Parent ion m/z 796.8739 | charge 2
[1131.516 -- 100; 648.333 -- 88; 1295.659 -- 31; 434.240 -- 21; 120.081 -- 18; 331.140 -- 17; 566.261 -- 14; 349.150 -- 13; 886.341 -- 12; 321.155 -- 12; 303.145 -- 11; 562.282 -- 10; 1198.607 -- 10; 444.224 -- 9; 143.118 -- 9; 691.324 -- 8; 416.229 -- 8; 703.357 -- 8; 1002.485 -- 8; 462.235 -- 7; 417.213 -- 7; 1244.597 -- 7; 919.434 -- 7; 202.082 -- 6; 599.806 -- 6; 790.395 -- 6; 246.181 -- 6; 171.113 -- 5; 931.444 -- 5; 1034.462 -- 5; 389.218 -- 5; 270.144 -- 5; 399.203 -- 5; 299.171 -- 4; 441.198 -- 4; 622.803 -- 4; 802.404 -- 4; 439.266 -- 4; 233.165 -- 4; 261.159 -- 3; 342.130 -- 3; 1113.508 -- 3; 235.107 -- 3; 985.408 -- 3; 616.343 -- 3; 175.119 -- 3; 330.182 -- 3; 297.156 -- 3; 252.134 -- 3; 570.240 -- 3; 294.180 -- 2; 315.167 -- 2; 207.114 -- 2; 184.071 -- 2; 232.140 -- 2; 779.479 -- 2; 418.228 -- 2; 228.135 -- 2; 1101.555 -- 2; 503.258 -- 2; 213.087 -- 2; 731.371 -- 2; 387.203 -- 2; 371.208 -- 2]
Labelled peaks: y2+ +VK at 246.181, y4+ +GD at 418.228, y6+ +GS at 562.282, y7+ +E at 691.324, y8+ +V at 790.395, y9+ +E at 919.434, y10+ +D at 1034.462, y11+ +P at 1131.516, y11++ at 566.261, y12+ +L at 1244.597, y12++ at 622.803, b3+ +GGS at 202.082, b4+ +F at 349.150, b5+ +L at 462.235, y11-H2O+ at 1113.508, b3-H2O+ at 184.071, b4-H2O+ at 331.140, b5-H2O+ at 444.224, a4+ at 321.155, a5+ at 434.240, SF-CO internal at 207.114, PD internal at 213.087, FL-CO internal at 233.165, SF internal at 235.107, FL internal at 261.159, PDE internal at 342.130, PDEV internal at 441.198, PDEVE internal at 570.240, F immonium at 120.081
Proposed peptides:
* GGSFLPDEVEGSGDVK - confident
PTMs: none | Molecular formula: C68H105N17O27 | Monoisotopic mass: 1591.7366 Da | Precursor mass error: -2.1 ppm | Share of listed intensity explained: 52% | Bond coverage: 10 of 15 | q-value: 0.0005
Probably co-isolated: GIQPPVAEADIAAEGR (2+), giving b2+ at 171.113, y1+ at 175.119, y2+ at 232.140, b3+ at 299.171, y5+ at 503.258, y6+ at 616.343, y7+ at 731.371, y8+ at 802.404, y9+ at 931.444, y10+ at 1002.485, y11+ at 1101.555, y12+ at 1198.607, y13+ at 1295.659

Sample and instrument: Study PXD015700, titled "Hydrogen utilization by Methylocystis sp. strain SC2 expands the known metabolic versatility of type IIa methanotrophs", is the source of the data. The sample was sourced from Methylocystis hydrogenophila. Recorded for this sample: strain: SC2; material: cells. The peptides result from digestion with trypsin. These spectra were measured on Q Exactive.